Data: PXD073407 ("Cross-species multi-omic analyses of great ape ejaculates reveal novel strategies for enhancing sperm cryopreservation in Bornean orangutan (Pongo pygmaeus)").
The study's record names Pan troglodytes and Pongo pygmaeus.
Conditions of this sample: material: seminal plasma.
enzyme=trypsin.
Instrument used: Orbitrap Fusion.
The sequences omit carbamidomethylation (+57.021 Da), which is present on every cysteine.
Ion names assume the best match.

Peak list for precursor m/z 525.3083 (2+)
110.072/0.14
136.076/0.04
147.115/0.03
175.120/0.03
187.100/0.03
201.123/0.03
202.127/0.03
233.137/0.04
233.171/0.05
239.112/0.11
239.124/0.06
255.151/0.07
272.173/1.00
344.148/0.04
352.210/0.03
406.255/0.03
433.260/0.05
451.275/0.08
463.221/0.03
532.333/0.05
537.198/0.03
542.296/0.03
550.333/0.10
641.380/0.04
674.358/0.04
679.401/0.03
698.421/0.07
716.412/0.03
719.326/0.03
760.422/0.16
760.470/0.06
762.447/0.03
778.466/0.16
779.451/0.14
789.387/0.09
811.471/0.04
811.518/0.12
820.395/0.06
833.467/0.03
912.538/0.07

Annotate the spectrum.
| m/z | ion |
|---|---|
| 110.072 | H immonium |
| 175.120 | y1 |
| 239.112 | b2 |
| 272.173 | y2 |
| 406.255 | y7++ |
| 433.260 | b4-H2O |
| 451.275 | b4 |
| 532.333 | b5-H2O |
| 550.333 | b5 |
| 698.421 | y6 |
| 760.422 | b7-H2O |
| 811.518 | y7 |
| 912.538 | y8 |

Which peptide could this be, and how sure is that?
1) HTLVVLDPR - near certain